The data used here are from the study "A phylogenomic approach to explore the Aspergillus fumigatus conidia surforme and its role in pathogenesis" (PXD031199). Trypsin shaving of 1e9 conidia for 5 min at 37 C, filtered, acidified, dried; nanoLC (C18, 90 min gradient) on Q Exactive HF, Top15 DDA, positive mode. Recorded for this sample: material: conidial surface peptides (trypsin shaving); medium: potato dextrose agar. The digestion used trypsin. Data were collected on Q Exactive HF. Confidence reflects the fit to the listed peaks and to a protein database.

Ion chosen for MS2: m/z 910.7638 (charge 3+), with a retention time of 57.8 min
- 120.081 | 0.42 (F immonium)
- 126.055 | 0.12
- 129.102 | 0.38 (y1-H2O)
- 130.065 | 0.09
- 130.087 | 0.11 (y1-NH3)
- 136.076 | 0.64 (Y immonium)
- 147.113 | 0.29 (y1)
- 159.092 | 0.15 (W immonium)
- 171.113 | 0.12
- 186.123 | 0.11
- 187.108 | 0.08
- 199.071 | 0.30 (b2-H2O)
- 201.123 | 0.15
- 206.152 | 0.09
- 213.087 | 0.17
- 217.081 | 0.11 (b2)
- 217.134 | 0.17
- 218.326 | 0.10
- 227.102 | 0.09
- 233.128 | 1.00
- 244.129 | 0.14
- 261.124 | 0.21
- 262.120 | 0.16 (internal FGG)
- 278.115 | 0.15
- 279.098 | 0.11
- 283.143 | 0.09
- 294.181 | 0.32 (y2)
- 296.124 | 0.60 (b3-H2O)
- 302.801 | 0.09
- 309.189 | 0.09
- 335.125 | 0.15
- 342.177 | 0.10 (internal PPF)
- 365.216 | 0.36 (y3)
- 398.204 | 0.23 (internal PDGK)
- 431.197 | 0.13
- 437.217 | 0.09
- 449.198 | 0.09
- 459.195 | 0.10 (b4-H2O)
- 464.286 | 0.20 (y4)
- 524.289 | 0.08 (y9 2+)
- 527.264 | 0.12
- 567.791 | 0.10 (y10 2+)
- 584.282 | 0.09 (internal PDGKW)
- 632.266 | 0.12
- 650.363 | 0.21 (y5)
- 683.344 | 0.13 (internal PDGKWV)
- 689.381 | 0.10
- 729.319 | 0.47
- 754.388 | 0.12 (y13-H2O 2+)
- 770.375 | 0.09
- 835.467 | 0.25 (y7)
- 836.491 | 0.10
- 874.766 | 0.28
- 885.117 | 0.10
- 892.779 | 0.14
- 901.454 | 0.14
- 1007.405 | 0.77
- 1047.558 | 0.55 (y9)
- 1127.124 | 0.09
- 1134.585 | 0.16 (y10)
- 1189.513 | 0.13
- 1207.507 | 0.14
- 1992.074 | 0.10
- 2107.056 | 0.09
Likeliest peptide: ESPYPPFGGASDYDLSPDGKWVAFK (0.90)
Formula: C128H176N28O39; Bond coverage: 9 of 24; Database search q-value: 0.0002; Observed mass: 2729.270 Da; Termini: one end was not made by the enzyme